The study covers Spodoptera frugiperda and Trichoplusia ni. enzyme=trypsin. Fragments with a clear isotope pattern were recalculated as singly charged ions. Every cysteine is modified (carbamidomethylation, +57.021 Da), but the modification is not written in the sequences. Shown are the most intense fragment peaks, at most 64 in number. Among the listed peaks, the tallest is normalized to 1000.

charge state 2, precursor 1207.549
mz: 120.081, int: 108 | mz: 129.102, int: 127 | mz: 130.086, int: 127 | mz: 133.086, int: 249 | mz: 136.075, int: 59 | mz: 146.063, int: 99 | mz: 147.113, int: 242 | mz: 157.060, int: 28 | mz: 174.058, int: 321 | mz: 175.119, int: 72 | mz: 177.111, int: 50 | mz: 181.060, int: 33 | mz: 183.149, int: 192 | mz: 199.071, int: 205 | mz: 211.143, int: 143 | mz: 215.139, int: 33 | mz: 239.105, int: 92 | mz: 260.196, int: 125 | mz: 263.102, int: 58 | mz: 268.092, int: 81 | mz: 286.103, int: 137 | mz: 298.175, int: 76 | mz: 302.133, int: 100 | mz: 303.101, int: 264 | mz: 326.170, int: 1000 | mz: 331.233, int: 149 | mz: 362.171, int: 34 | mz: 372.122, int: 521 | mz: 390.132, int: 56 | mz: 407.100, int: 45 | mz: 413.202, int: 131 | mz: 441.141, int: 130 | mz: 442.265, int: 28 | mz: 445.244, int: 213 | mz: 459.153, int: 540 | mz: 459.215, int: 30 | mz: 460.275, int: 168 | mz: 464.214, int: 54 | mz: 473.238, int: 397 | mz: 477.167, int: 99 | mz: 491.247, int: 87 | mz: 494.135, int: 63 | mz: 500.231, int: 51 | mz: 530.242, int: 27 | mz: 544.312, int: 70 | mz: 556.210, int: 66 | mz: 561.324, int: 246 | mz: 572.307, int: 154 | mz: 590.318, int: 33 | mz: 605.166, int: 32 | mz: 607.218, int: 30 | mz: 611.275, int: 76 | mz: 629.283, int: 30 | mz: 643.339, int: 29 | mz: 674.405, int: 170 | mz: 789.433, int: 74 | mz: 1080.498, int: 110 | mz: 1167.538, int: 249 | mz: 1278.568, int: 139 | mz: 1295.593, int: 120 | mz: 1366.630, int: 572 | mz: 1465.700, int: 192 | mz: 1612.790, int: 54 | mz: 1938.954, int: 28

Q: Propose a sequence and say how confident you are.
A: (+42.01)-MESSPLDFVAQSCMDLTEAIK
Est. probability: 99%

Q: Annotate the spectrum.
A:
120.081	Imm-F
129.102	y1-H2O
130.086	y1-NH3
146.063	a1
147.113	y1
174.058	b1
183.149	internal PL-CO
211.143	internal PL
215.139	internal LT
260.196	y2
263.102	internal DF
298.175	internal SPL
302.133	internal TEA
303.101	b2
326.170	internal PLD
331.233	y3
362.171	internal DFV
372.122	b3-H2O
390.132	b3
413.202	internal SPLD
442.265	y4-H2O
459.153	b4-H2O
460.275	y4
473.238	internal PLDF
477.167	b4
494.135	internal SCMD
556.210	b5-H2O
561.324	y5
572.307	internal PLDFV
643.339	internal PLDFVA
674.405	y6
789.433	y7
1080.498	y9
1167.538	y10
1278.568	y11-NH3
1295.593	y11
1366.630	y12
1465.700	y13